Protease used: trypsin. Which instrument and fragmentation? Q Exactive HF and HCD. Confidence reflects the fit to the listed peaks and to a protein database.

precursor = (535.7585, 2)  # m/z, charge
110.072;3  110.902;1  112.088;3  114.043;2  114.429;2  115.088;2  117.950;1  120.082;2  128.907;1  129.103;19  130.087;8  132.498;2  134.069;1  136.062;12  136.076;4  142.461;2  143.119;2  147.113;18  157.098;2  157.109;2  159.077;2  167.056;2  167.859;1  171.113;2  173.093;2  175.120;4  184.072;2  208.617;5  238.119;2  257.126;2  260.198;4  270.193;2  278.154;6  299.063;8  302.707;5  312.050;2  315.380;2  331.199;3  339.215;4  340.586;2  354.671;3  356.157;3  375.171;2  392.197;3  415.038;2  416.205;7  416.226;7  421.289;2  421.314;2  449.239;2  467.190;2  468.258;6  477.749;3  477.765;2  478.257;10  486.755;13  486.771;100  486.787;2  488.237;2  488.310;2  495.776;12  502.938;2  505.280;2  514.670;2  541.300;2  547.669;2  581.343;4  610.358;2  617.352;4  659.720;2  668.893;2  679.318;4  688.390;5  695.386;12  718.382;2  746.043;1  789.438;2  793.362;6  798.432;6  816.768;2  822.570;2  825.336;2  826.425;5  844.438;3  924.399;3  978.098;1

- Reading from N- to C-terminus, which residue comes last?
  Lysine, symbol K.

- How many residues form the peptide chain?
  Its length is 8 residues.

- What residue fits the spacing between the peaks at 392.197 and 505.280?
  The match is leucine or isoleucine (L/I): gap 113.083, residue mass 113.084.

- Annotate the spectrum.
  112.088 immonium R-NH3, 129.103 y1-H2O, 130.087 y1-NH3, 147.113 y1, 270.193 b2, 278.154 y2, 339.215 b3-H3PO4, 375.171 y3-NH3, 392.197 y3, 468.258 b4-H3PO4, 486.771 precursor-H3PO4++, 505.280 y4, 581.343 b5-H3PO4, 679.318 b5, 695.386 b6-H3PO4, 793.362 b6, 826.425 b7-H3PO4, 924.399 b7

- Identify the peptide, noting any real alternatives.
  RIS[+79.9663]ELNMK (very high, 99%)

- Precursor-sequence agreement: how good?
  Calculation gives m/z 535.7568, hence an error of +3.1 ppm.

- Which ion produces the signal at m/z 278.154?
  It is y2 at m/z 278.154: the last 2 residues (MK), charge 1+.

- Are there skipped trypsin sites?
  Total missed: 1 (after R1).

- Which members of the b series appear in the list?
  b2, b5, b6 and b7.